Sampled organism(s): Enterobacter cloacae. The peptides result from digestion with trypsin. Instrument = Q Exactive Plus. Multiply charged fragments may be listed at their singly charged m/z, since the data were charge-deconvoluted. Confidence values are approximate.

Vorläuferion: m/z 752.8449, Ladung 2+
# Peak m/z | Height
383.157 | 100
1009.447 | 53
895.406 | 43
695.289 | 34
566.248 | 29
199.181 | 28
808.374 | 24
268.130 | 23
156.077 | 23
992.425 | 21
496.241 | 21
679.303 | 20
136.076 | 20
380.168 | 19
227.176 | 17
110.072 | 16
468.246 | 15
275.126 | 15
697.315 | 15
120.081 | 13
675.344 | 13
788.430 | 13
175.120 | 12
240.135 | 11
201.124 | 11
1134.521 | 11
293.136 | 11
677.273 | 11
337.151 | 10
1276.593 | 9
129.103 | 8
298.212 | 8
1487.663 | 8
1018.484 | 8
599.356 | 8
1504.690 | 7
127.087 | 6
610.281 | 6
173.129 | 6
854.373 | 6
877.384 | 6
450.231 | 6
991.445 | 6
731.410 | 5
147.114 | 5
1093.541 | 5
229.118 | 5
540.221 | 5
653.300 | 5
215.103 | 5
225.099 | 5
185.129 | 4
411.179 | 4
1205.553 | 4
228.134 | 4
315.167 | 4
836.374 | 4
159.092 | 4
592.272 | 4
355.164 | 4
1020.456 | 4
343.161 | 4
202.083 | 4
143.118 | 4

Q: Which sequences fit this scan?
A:
#1 [-17.0265]-QGVDLNSIEWSHH: 99%

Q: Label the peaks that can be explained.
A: b4 383.157 | y8 1009.447 | y7 895.406 | y5 695.289 | y4 566.248 | y6 808.374 | b3 268.130 | y1 156.077 | y8-NH3 992.425 | b5 496.241 | b7-H2O 679.303 | y3 380.168 | immonium H 110.072 | a5 468.246 | y2-H2O 275.126 | b7 697.315 | a3 240.135 | internal SI 201.124 | y2 293.136 | y5-H2O 677.273 | precursor 1504.690 | b6 610.281 | internal SI-CO 173.129 | y8-H2O 991.445 | internal DL 229.118 | internal EWSH 540.221 | internal VD 215.103 | internal SH 225.099 | internal WSH 411.179 | internal LN 228.134 | internal LNS 315.167 | immonium W 159.092 | b6-H2O 592.272 | a4 355.164 | internal DLN 343.161 | internal NS 202.083

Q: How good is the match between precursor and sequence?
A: m/z calculated: 752.8444. Resulting error: +0.7 ppm.

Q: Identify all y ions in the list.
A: y1, y2, y3, y4, y5, y6, y7 and y8.